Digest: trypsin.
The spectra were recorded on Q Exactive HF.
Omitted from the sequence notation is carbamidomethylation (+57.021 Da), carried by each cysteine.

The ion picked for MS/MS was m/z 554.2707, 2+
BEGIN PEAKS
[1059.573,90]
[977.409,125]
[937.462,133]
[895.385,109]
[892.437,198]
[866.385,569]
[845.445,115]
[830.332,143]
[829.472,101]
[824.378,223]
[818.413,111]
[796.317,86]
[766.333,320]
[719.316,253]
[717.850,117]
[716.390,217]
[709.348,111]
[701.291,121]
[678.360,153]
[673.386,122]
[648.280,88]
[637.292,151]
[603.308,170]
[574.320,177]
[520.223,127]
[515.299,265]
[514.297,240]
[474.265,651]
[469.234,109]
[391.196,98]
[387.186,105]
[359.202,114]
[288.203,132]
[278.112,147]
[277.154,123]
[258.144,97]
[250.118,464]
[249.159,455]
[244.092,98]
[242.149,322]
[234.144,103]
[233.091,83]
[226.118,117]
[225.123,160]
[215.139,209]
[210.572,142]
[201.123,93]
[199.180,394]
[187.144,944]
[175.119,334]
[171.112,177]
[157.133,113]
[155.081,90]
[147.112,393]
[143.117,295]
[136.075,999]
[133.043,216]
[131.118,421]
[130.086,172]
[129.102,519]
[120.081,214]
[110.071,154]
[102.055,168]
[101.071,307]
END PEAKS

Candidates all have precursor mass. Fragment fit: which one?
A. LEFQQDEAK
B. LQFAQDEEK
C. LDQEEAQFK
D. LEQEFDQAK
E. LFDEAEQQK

B. Matched fragment ions of the b and y series: 1 for A, 6 for B, 1 for C, 1 for D and 2 for E.

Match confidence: 99%
Fragment assignments: 101.071 (immonium Q), 102.055 (immonium E), 120.081 (immonium F), 129.102 (y1-H2O), 130.086 (y1-NH3), 147.112 (y1), 225.123 (b2-NH3), 242.149 (b2), 258.144 (y2-H2O), 387.186 (y3-H2O), 520.223 (y4), 648.280 (y5), 719.316 (y6), 866.385 (y7), 977.409 (y8-NH3)